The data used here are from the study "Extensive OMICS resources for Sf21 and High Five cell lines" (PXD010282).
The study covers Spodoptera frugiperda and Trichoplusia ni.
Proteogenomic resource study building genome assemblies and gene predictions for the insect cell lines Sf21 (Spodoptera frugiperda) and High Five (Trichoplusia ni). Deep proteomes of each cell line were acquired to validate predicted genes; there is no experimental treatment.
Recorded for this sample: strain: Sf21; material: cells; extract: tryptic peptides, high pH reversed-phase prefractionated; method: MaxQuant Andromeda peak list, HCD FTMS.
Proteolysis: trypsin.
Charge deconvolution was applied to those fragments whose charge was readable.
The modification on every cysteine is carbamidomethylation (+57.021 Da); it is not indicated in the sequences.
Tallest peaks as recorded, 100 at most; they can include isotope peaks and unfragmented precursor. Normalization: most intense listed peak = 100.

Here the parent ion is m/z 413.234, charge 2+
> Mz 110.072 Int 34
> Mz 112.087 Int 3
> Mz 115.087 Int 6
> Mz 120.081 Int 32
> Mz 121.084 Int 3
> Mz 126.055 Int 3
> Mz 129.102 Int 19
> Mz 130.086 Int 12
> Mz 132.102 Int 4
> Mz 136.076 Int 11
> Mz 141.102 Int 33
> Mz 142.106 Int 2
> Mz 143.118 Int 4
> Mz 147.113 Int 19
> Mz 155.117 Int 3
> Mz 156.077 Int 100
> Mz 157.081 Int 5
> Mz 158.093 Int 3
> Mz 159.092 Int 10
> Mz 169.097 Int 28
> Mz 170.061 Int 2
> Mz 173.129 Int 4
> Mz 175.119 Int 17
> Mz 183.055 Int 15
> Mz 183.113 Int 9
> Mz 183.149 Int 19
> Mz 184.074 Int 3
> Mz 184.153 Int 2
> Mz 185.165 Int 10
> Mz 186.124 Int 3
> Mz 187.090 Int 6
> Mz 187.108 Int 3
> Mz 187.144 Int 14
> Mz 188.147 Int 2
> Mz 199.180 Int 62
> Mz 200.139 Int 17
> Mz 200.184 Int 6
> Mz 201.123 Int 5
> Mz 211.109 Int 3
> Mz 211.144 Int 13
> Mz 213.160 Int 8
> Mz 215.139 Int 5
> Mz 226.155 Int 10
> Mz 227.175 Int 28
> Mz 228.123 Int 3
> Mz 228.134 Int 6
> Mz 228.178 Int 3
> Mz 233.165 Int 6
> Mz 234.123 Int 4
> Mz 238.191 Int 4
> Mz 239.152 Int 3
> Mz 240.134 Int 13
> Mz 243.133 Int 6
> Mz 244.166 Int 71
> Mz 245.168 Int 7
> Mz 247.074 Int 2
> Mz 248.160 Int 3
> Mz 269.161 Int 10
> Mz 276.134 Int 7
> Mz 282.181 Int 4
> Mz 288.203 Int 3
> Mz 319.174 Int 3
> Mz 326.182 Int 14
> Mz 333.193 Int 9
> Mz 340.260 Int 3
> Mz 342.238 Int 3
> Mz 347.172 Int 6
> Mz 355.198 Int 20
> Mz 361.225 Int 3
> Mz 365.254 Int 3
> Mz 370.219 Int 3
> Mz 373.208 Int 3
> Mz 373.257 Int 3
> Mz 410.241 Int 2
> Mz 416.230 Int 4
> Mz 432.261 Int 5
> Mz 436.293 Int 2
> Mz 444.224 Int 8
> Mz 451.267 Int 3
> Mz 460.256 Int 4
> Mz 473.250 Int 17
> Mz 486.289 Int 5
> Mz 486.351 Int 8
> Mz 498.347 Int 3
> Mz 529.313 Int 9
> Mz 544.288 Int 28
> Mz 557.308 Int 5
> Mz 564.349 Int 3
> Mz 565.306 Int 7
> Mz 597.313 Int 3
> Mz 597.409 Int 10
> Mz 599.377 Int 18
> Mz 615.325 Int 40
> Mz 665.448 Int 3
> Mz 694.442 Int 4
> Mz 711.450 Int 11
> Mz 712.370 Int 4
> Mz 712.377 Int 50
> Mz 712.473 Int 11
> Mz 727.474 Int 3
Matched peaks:
- H immonium, 110.072
- F immonium, 120.081
- F immonium isotope, 121.084
- y1, 156.077
- y1 isotope, 157.081
- a2, 183.149
- a2 isotope, 184.153
- b2, 211.144
- internal-PAA, 240.134
- y2, 269.161
- internal-AFG, 276.134
- b3, 282.181
- y3, 326.182
- internal-AAFG, 347.172
- internal-PAAFG, 444.224
- y4, 473.250
- a6, 529.313
- y5, 544.288
- b6, 557.308
- y6, 615.325
- y7, 712.377
Proposed peptide: LPAAFGLH (confidence 0.99)
Mods: none; Elemental formula: C40H60N10O9; Monoisotopic mass: 824.4545 Da; Residues the ladder does not order: none